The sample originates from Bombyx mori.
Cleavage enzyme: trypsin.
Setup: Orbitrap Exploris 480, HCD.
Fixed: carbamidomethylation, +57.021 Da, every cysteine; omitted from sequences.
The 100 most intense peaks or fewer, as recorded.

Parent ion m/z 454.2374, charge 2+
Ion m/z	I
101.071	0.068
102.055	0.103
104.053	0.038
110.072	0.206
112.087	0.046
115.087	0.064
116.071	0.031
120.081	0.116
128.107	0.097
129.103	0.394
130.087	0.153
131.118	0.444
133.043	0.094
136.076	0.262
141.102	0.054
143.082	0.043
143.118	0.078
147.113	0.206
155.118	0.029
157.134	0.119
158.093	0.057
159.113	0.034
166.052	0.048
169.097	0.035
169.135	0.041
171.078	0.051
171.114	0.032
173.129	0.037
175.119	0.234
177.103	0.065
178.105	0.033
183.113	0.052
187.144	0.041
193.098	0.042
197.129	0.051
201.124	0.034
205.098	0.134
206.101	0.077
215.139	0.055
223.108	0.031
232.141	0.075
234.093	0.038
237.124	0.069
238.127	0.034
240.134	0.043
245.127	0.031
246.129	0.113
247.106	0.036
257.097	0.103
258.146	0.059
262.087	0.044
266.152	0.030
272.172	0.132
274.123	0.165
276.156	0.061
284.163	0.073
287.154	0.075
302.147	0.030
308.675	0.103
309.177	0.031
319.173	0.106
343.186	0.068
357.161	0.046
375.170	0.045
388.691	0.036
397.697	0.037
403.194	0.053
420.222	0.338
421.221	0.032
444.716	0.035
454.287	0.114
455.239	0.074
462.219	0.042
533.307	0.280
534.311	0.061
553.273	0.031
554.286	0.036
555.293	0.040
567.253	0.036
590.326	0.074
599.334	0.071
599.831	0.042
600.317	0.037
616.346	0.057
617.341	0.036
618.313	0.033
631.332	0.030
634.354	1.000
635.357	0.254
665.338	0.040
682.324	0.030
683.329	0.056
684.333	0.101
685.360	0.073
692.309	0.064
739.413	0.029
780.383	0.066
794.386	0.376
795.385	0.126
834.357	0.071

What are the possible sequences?
LCTLTGSR
Probability correct: 99%
Not ruled out: nothing close

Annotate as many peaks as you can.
{"112.087": "Imm-R-NH3", "133.043": "Imm-C(cam)", "158.093": "y1-NH3", "175.119": "y1", "245.127": "y2-NH3", "246.129": "a2", "274.123": "b2", "302.147": "y3-NH3", "308.675": "y6-H2O²⁺", "309.177": "y6-H2O²⁺+i", "319.173": "y3", "357.161": "b3-H2O", "375.170": "b3", "388.691": "y7-H2O²⁺", "397.697": "y7²⁺", "403.194": "y4-NH3", "420.222": "y4", "533.307": "y5", "534.311": "y5+i", "616.346": "y6-H2O", "634.354": "y6", "635.357": "y6+i", "794.386": "y7", "795.385": "y7+i"}

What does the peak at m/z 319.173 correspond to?
m/z: 319.173 | Ion: y3 | Description: the last 3 residues (GSR), charge 1+